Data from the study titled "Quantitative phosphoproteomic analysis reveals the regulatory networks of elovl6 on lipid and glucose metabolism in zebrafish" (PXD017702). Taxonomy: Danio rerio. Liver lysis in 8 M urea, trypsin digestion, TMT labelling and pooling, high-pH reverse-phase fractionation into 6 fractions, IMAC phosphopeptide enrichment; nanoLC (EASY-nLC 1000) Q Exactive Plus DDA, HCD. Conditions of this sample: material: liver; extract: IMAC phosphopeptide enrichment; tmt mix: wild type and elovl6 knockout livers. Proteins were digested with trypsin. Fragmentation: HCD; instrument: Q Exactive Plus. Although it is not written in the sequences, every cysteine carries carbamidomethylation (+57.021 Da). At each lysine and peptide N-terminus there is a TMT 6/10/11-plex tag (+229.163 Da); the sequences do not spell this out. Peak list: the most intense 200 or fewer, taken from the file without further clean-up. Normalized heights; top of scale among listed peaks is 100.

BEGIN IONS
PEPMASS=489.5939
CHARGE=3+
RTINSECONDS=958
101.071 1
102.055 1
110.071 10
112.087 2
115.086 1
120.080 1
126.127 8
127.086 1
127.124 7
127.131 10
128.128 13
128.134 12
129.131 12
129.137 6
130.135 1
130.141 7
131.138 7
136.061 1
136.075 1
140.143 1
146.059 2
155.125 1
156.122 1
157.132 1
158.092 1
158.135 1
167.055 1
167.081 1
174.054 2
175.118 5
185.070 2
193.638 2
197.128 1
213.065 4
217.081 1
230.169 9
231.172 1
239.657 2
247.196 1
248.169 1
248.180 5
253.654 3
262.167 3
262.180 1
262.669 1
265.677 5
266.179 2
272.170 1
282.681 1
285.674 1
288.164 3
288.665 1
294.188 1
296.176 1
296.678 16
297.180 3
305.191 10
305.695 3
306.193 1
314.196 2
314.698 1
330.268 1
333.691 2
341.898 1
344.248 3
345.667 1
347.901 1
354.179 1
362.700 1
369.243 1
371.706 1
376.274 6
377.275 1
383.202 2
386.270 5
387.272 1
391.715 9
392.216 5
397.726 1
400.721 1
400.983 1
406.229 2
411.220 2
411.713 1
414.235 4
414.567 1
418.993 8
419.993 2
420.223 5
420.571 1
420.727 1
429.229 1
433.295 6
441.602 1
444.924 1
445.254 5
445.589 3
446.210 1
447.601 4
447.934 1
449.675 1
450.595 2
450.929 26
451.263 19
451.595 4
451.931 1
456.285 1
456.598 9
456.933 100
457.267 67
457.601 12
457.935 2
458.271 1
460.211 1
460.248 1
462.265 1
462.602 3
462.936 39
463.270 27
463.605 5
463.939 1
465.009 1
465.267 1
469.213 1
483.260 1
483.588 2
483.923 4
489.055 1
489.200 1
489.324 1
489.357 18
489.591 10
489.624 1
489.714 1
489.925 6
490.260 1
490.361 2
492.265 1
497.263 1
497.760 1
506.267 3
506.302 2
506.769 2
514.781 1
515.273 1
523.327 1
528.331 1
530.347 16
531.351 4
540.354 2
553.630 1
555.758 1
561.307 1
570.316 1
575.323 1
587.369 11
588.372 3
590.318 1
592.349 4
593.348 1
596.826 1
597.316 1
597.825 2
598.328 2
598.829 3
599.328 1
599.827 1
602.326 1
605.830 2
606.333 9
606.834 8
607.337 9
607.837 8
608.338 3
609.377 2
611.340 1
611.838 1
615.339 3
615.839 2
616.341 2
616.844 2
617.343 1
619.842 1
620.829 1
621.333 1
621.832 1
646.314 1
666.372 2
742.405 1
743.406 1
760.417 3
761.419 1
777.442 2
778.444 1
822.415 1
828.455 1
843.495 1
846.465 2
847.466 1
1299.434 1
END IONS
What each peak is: y1 376.274, y2 433.295, y3 530.347, y3++ 265.677, y4 587.369, y4++ 294.188, y4-NH3++ 285.674, precursor-H3PO4+++ 456.933, precursor-H2O+++ 483.588, precursor+++ 489.591, whole tag 230.169, reporter 126.127, reporter 127.124, reporter 127.131, reporter 128.128, reporter 128.134, reporter 129.131, reporter 129.137, reporter 130.135, reporter 130.141, reporter 131.138, whole tag 13C 231.172, y3++ 13C 266.179, y1 13C 377.275, precursor-H3PO4+++ 13C 457.267, precursor-H3PO4+++ 13C2 457.601, precursor-H3PO4+++ 13C3 457.935, precursor-H2O+++ 13C 483.923, precursor+++ 13C 489.925, precursor+++ 13C2 490.260, y3 13C 531.351, y4 13C 588.372
Call: LT(ph)PDGSGPGK (0.70); or LTPDGS(ph)GPGK (0.25)
Taxon: Danio rerio